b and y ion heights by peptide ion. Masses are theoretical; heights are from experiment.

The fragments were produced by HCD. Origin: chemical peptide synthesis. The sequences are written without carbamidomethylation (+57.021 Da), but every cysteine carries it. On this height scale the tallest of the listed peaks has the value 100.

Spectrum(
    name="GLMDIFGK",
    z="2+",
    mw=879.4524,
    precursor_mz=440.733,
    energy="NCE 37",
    mz=np.array([147.1128, 171.1128, 204.1343, 351.2027, 417.1802, 464.2867, 579.3137, 710.3542]),
    intensity=np.array([33, 22, 89, 100, 2, 23, 32, 25]),
    annotation=["y(1)+", "b(2)+", "y(2)+", "y(3)+", "b(4)+", "y(4)+", "y(5)+", "y(6)+"]
)

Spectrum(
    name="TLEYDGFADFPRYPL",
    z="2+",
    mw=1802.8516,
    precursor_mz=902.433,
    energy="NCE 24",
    mz=np.array([215.1390, 229.1547, 344.1816, 392.2180, 507.2449, 548.3191, 622.2719, 645.3719, 649.3142, 679.2933, 706.8277, 730.8459, 788.3594, 792.4403, 795.3672, 826.3618, 836.8857, 851.9092, 897.3989, 907.4672, 978.5043, 1012.4258, 1125.5728, 1159.4943, 1182.5942, 1297.6212, 1412.6481, 1460.6844, 1575.7114, 1589.7271]),
    intensity=np.array([48, 41, 46, 10, 9, 7, 14, 100, 1, 5, 2, 8, 6, 43, 13, 9, 2, 2, 7, 34, 52, 10, 14, 11, 39, 37, 6, 31, 17, 18]),
    annotation=["b(2)+", "y(2)+", "b(3)+", "y(3)+", "b(4)+", "y(4)+", "b(5)+", "y(5)+", "y(11)++", "b(6)+", "b(12)++", "y(12)++", "b(13)++", "y(6)+", "y(13)++", "b(7)+", "b(14)++", "y(14)++", "b(8)+", "y(7)+", "y(8)+", "b(9)+", "y(9)+", "b(10)+", "y(10)+", "y(11)+", "b(12)+", "y(12)+", "b(13)+", "y(13)+"]
)

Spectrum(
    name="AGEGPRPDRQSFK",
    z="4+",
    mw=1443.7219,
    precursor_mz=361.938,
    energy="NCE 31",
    mz=np.array([129.0659, 147.1128, 294.1812, 333.1901, 345.1894, 377.5403, 381.2133, 390.7036, 396.5475, 439.2299, 439.5617, 458.5689, 468.7359, 509.2718, 565.8069, 568.2838, 594.3176, 658.8389, 665.3729, 877.4526]),
    intensity=np.array([13, 28, 3, 15, 1, 4, 4, 3, 35, 14, 21, 100, 3, 3, 13, 2, 96, 4, 5, 7]),
    annotation=["b(2)+", "y(1)+", "y(2)+", "y(5)++", "y(8)+++", "y(9)+++", "y(3)+", "y(6)++", "y(10)+++", "y(7)++", "y(11)+++", "y(12)+++", "b(9)++", "y(4)+", "y(9)++", "b(6)+", "y(10)++", "y(11)++", "y(5)+", "y(7)+"]
)

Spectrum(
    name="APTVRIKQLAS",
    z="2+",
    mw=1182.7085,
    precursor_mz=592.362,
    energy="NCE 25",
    mz=np.array([106.0499, 169.0972, 177.0870, 270.1448, 290.1711, 418.2296, 447.7796, 504.3217, 508.3166, 525.3143, 539.8402, 556.8430, 638.3984, 766.4934, 894.5519, 1007.6360, 1015.6259]),
    intensity=np.array([3, 6, 4, 3, 4, 8, 10, 69, 3, 3, 100, 16, 7, 16, 11, 3, 5]),
    annotation=["y(1)+", "b(2)+", "y(2)+", "b(3)+", "y(3)+", "y(4)+", "b(8)++", "b(9)++", "y(9)++", "b(5)+", "b(10)++", "y(10)++", "b(6)+", "b(7)+", "b(8)+", "b(9)+", "y(9)+"]
)

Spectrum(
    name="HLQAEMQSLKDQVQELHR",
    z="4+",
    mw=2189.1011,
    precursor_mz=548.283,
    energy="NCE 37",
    mz=np.array([156.5926, 175.1190, 213.1346, 251.1503, 312.1779, 341.6852, 379.2088, 425.2619, 427.8800, 450.2459, 554.3045, 576.8096, 579.2885, 641.3165, 647.3267, 676.8677, 682.3631, 705.3457, 710.3290, 740.8970, 781.4315, 838.3876, 909.4901, 925.4196, 1024.5171, 1038.5037, 1152.6119, 1281.6256]),
    intensity=np.array([5, 65, 3, 62, 36, 4, 25, 54, 4, 54, 71, 26, 100, 50, 4, 17, 88, 14, 29, 4, 30, 12, 19, 10, 36, 12, 11, 4]),
    annotation=["y(2)++", "y(1)+", "y(3)++", "b(2)+", "y(2)+", "y(5)++", "b(3)+", "y(3)+", "b(11)+++", "b(4)+", "y(4)+", "y(9)++", "b(5)+", "b(11)++", "y(16)+++", "y(11)++", "y(5)+", "b(12)++", "b(6)+", "y(12)++", "y(6)+", "b(7)+", "y(7)+", "b(8)+", "y(8)+", "b(9)+", "y(9)+", "b(11)+"]
)